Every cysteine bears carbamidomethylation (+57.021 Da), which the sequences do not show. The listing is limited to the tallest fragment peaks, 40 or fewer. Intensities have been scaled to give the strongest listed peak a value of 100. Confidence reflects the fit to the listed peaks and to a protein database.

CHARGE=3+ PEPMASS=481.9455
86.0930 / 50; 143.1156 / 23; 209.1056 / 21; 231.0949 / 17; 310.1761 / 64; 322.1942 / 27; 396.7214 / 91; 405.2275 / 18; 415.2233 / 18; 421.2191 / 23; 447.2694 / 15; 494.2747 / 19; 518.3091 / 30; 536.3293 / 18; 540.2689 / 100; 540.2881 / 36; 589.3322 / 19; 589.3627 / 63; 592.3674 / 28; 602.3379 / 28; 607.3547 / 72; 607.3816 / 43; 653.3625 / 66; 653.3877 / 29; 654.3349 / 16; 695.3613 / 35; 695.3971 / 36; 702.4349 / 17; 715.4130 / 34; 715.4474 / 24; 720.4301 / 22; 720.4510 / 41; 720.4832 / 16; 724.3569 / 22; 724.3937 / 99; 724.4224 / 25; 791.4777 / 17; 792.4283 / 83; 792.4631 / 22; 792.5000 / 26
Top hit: AHILTALAITEYK
Posterior probability: 0.99
PTMs: none | Calculated mass: 1442.8133 Da | Precursor error: +0.9 ppm | Share of listed intensity explained: 37% | From protein: Superkiller complex protein 3 (SKIC3, Q6PGP7) | Position in protein: 1088-1100 | Protein's organism: Homo sapiens | Residues whose order the peaks leave open: A1-H2, I3-T5, T10-E11, Y12-K13
Explained peaks:
ion	m/z
b2	209.1056
y2	310.1761
internal-AITE	415.2233
b5-H2O	518.3091
b5	536.3293
y4	540.2689
b6	607.3547
y5	653.3625
b7-H2O	702.4349
b7	720.4301
y6	724.3937
b8	791.4777

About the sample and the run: Sample origin: Homo sapiens. Enzymatic digestion was performed using trypsin. Acquisition was done on TripleTOF 5600.